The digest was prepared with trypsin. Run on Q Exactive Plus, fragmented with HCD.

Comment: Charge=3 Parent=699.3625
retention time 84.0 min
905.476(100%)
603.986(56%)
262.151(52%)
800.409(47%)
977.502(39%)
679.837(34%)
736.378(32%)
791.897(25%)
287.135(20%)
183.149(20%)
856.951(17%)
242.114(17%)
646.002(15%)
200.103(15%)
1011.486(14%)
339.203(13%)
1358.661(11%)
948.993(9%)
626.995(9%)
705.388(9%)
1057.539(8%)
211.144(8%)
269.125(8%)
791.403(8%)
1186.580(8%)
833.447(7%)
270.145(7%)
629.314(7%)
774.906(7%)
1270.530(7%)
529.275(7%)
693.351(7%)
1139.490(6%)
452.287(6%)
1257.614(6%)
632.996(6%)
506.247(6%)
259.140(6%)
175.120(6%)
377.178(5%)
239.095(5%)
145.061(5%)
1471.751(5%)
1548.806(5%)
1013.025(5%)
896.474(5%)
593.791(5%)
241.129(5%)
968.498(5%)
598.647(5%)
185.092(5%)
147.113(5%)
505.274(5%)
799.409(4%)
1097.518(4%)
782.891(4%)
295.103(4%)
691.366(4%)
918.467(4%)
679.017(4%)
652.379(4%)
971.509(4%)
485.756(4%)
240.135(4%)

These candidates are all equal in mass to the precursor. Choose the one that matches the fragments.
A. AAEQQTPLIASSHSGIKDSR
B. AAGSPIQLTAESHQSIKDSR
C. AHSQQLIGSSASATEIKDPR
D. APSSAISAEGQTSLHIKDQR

Answer: B, AAGSPIQLTAESHQSIKDSR. The number of matched b and y ions is 6 for A, 25 for B, 3 for C and 2 for D.

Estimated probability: 99%
Annotated peaks:
- internal GS, 145.061
- y1, 175.120
- internal PI-CO, 183.149
- internal SP, 185.092
- b3, 200.103
- internal PI, 211.144
- internal GSP, 242.114
- a4, 259.140
- y2, 262.151
- b4-H2O, 269.125
- b4, 287.135
- internal PIQ, 339.203
- y3, 377.178
- internal PIQL, 452.287
- y8(2+), 485.756
- y4, 505.274
- y9(2+), 529.275
- y10(2+), 593.791
- y11(2+), 629.314
- y17(3+), 632.996
- y12(2+), 679.837
- y6, 705.388
- y13(2+), 736.378
- y14-H2O(2+), 791.403
- y14-NH3(2+), 791.897
- y14(2+), 800.409
- y7, 833.447
- y15(2+), 856.951
- y16-H2O(2+), 896.474
- y16(2+), 905.476
- y17(2+), 948.993
- y18-H2O(2+), 968.498
- y18(2+), 977.502
- y19(2+), 1013.025
- y9, 1057.539
- y10, 1186.580
- y11, 1257.614
- y12, 1358.661
- y13, 1471.751